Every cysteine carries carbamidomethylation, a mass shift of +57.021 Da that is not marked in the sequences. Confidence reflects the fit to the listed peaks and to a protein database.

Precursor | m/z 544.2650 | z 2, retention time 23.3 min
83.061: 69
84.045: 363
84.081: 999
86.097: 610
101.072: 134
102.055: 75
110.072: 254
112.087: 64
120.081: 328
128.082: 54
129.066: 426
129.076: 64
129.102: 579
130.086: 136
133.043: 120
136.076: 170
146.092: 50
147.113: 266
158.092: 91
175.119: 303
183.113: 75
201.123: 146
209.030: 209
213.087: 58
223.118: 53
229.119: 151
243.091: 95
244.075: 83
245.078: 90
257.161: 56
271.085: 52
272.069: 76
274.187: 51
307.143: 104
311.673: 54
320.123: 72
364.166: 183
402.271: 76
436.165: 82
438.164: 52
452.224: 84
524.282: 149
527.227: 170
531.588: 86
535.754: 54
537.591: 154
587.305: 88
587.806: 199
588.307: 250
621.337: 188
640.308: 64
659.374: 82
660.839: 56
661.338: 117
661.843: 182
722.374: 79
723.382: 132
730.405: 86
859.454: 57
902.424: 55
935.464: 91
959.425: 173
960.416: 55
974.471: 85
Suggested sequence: KGDFLYGCK (0.99)
Modifications: only the fixed ones
Formula: C49H74N12O14S
Explained intensity: 41%
Source protein: Abnormal cell migration protein 18-like fibronectin type I domain-containing protein (M513_12534, A0A085LNQ4)
Location: 221-229
Species: Trichuris suis
Measured neutral mass: 1086.515 Da
Annotated peaks: y1 at 147.113; y2 at 307.143; y3 at 364.166; y4 at 527.227; y5 at 640.308; y8 at 959.425; y1-H2O at 129.102; y1-NH3 at 130.086; parent-NH3²⁺ at 535.754; int GDF at 320.123; Imm-K-NH3 at 84.081; Imm-L/I at 86.097; Imm-F at 120.081; Imm-C(cam) at 133.043; Imm-Y at 136.076
Another precursor seems to contribute: LDEAEQAALK (2+), giving b2 at 229.119; y4 at 402.271; y6 at 659.374; y7 at 730.405; y8 at 859.454

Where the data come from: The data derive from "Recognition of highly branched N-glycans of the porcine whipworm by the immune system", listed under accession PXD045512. The biological source of the sample is Trichuris suis. For digestion, trypsin was used. Spectra were acquired on Q Exactive.